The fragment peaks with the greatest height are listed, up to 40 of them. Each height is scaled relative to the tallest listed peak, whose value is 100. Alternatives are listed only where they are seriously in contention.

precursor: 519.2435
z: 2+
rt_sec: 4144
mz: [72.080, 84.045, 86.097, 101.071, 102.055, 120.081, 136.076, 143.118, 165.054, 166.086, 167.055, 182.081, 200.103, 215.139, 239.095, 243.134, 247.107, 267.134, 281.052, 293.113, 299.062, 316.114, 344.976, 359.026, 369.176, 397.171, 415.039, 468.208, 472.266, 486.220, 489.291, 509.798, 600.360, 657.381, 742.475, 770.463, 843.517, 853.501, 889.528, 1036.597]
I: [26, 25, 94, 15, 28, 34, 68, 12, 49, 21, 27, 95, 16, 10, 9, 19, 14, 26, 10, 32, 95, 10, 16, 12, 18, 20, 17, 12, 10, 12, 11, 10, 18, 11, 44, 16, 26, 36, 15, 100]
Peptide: EADVAQLEY
Match confidence: good, 90%
Modified residues: none
Formula: C45H68N10O18
Monoisotopic mass: 1036.4713 Da
Matched intensity: 38%
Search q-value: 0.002
Protein match: Nardilysin (NRDC, O43847)
Position in protein: 742-750
Taxon: Homo sapiens
Measured neutral mass: 1036.472 Da
Order taken from the database: E1-D3, V4-A5, Q6-E8
Annotated peaks:
ion	m/z
y1	182.081
b3	316.114
b5	486.220
y2-H2O	293.113
b4-H2O	397.171
b5-H2O	468.208
a1	102.055
V immonium	72.080
E-H2O immonium	84.045
L/I immonium	86.097
Q immonium	101.071
Y immonium	136.076

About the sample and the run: The sample is from Homo sapiens. The sample: extract: MHC class I immunoprecipitated peptides. The peptides were analyzed without enzymatic digestion. The instrument used was orbitrap.